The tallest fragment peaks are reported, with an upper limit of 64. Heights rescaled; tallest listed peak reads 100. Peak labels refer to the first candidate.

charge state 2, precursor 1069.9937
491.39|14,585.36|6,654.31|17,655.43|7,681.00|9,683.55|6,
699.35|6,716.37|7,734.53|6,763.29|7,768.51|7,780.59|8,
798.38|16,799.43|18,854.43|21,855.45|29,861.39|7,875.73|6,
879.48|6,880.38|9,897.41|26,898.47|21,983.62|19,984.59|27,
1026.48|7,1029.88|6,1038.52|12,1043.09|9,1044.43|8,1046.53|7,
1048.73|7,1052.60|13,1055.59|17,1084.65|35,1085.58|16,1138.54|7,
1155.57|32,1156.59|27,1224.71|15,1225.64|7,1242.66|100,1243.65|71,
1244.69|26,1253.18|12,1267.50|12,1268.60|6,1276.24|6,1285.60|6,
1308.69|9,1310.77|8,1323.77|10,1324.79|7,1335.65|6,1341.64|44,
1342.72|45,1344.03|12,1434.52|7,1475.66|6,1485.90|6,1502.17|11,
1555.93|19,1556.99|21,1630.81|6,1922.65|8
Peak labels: y5 = 491.39; y6 = 654.31; y8 = 854.43; y9 = 983.62; y10 = 1084.65; y11 = 1155.57; y12 = 1242.66; y13 = 1341.64; y15 = 1555.93; y19^2 = 1026.48; b6 = 699.35; b7 = 798.38; b8 = 897.41; b9 = 984.59; b10 = 1055.59; b12 = 1285.60; b14 = 1485.90; y12-H2O = 1224.71; y13-H2O = 1323.77; b7-H2O = 780.59; b8-H2O = 879.48; b12-H2O = 1267.50; b15-H2O = 1630.81; y6+i = 655.43; y10+i = 1085.58; y12+i = 1243.65; b12-H2O+i = 1268.60; y13+i = 1342.72; y15+i = 1556.99
Candidate: SSM(+15.99)YVDVVSATESLYSGEAK
Estimated confidence: near certain, 99%
Modified residues: oxidation on M3
Theoretical neutral mass: 2137.9725 Da
Share of listed intensity explained: 64%
Cleavages seen: 11 of 19

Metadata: Species listed for the study: Bathymodiolus thermophilus and Bathymodiolus azoricus. Sample conditions: material: gill tissue. The peptides come from proteins digested with trypsin. MS2 resolution: low (0.5 m/z tolerance).